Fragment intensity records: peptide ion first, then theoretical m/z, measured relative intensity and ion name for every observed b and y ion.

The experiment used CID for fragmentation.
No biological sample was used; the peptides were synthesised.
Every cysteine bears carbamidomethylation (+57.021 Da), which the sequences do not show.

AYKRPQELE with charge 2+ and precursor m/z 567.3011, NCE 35
235.108 7 b2
261.145 9 y2
363.203 2 b3
372.711 2 b6(2+)
390.187 2 y3
437.233 14 b7(2+)
450.251 13 y7(2+)
493.775 100 b8(2+)
518.246 2 y4
519.304 28 b4
531.783 23 y8(2+)
615.298 19 y5
616.357 4 b5
744.415 11 b6
771.400 26 y6
873.458 19 b7
899.495 18 y7
986.542 7 b8

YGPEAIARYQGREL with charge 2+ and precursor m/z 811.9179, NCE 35
417.246 2 y3
429.727 3 b8(2+)
447.187 4 b4
461.249 1 y7(2+)
474.267 12 y4
496.767 3 y8(2+)
518.225 7 b5
553.309 5 y9(2+)
575.288 3 b10(2+)
588.828 100 y10(2+)
602.326 11 y5
631.309 8 b6
653.349 4 y11(2+)
681.849 49 b12(2+)
702.346 21 b7
730.386 17 y13(2+)
746.371 96 b13(2+)
765.389 36 y6
858.447 20 b8
921.490 2 y7
992.527 6 y8
1021.510 10 b9
1105.611 2 y9
1149.569 20 b10
1176.648 1 y10
1206.590 5 b11

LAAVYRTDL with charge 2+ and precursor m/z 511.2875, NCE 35
185.128 23 b2
247.129 4 y2
256.166 22 b3
348.177 5 y3
355.234 29 b4
383.708 4 y6(2+)
388.227 4 b7(2+)
419.227 19 y7(2+)
445.740 29 b8(2+)
454.745 17 y8(2+)
504.278 10 y4
518.297 2 b5
667.341 100 y5
674.398 9 b6
766.409 28 y6
775.446 7 b7
837.446 76 y7
890.473 8 b8
908.484 6 y8

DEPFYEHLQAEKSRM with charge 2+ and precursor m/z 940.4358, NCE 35
342.130 1 b3
393.191 4 y3
489.198 2 b4
521.286 7 y4
550.287 2 y9(2+)
614.809 3 y10(2+)
650.329 8 y5
652.261 3 b5
696.340 12 y11(2+)
721.366 13 y6
744.344 8 b12(2+)
769.875 4 y12(2+)
787.860 8 b13(2+)
818.401 100 y13(2+)
849.425 24 y7
865.910 17 b14(2+)
882.922 36 y14(2+)
918.363 15 b7
962.509 12 y8
1031.447 7 b8
1099.568 31 y9
1159.505 5 b9
1228.610 13 y10
1230.543 8 b10
1359.585 10 b11
1391.674 5 y11
1487.680 2 b12
1538.742 2 y12

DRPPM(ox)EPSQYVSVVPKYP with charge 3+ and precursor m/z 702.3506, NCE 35
272.135 2 b2
279.134 4 y2
407.229 2 y3
504.282 52 y4
526.295 1 y9(2+)
527.735 3 b9(2+)
603.350 24 y5
609.266 23 b10(2+)
613.276 3 b5
658.801 43 b11(2+)
682.366 7 y12(2+)
751.851 29 b13(2+)
789.451 30 y7
801.385 95 b14(2+)
849.911 1 b15(2+)
888.519 7 y8
913.959 13 b16(2+)
917.458 10 y16(2+)
995.509 100 y17(2+)
1051.582 2 y9
1054.462 2 b9
1217.526 2 b10
1601.763 2 b14

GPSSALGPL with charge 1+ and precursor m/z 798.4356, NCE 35
229.155 5 y2
242.114 4 b3
286.176 5 y3
329.146 2 b4
399.260 23 y4
400.183 11 b5
470.297 10 y5
513.267 66 b6
557.329 11 y6
570.288 100 b7
644.361 3 y7
667.341 14 b8
741.414 1 y8

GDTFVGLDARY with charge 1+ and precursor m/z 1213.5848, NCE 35
409.219 18 y3
694.352 1 y6
793.420 1 y7
940.489 2 y8
1032.511 7 b10
1041.536 100 y9